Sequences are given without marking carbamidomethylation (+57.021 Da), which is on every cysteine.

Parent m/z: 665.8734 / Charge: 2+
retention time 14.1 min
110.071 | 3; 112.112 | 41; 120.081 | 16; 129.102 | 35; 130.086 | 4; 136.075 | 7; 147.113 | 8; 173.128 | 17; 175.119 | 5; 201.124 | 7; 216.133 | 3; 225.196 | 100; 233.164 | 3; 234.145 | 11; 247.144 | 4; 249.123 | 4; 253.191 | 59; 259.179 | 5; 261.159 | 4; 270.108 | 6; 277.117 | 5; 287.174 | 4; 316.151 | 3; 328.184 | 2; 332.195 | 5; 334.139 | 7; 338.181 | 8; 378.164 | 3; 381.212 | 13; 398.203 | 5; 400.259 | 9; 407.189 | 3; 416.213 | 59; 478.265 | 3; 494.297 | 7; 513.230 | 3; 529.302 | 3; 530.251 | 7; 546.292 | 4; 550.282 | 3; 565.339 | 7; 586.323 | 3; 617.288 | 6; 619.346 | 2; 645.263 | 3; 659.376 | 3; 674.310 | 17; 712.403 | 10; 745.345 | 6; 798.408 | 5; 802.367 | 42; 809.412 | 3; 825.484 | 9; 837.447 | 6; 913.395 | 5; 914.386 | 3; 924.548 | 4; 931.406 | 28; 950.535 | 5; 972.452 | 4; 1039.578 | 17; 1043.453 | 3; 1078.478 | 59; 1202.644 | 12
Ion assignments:
120.081: imm(F)
129.102: y1-H2O+
130.086: y1-NH3+
136.075: imm(Y)
147.113: y1+
216.133: y2-H2O+
234.145: y2+
381.212: y3+
407.189: b3+
494.297: y4+
565.339: y5+
619.346: b5+
712.403: y6+
825.484: y7+
837.447: b7+
924.548: y8+
950.535: b8+
1039.578: y9+
1202.644: y10+
Best hit: KYDVLFALFSK
ID confidence: secure
Close rivals: none
Modifications: none; Chemical formula: C66H99N13O16; Calculated monoisotopic mass: 1329.7333 Da; Precursor mass error: -0.8 ppm; Explained intensity: 24%; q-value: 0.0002; Precursor neutral mass: 1329.732 Da

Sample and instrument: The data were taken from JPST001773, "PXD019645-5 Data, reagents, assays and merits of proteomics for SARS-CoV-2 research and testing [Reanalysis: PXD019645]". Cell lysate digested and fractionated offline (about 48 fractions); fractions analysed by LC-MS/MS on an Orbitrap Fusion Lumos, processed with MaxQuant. The proteins were cleaved with trypsin. Recorded on Orbitrap Fusion Lumos.